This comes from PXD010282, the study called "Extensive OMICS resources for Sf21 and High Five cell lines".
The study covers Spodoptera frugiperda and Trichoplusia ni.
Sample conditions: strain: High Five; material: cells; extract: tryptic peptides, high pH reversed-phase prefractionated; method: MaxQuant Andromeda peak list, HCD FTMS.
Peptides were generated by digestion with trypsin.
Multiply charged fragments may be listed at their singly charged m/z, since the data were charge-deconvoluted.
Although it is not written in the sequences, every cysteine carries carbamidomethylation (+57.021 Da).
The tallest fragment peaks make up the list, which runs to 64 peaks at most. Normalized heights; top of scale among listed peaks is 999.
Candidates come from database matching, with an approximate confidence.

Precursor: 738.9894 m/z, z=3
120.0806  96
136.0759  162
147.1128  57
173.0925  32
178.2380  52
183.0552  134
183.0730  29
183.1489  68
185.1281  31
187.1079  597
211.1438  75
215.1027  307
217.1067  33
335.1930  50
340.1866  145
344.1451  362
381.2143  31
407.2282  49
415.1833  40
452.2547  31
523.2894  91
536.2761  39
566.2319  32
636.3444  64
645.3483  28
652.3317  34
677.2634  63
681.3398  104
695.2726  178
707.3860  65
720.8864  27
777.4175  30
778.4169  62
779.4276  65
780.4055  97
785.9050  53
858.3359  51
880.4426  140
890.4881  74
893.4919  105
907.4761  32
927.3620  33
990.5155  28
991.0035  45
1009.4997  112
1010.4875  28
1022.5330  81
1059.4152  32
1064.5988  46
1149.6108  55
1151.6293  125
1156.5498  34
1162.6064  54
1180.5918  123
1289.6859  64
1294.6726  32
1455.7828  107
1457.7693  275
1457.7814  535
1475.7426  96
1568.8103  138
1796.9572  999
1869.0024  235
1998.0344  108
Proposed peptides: {"EHGGNAEYSNFEDLEAAYAK": "confident, 99%"}
PTMs: none
Elemental formula: C96H135N25O36
Calculated monoisotopic mass: 2213.9502 Da
Precursor mass error: -1.7 ppm
Bonds covered: 11 of 19
Precursor neutral mass: 2213.946 Da
Residues whose order the peaks leave open: E1-A6, S9-N10, D13-L14, Y18-A19
Peaks accounted for:
695.2726,b7
136.0759,immonium Y
880.4426,y8
1009.4997,y9
120.0806,immonium F
523.2894,y5
677.2634,b7-18
147.1128,y1
858.3359,b8
652.3317,y6
1156.5498,y10
927.3620,b9-18
566.2319,b6
1059.4152,b10
452.2547,y4
381.2143,y3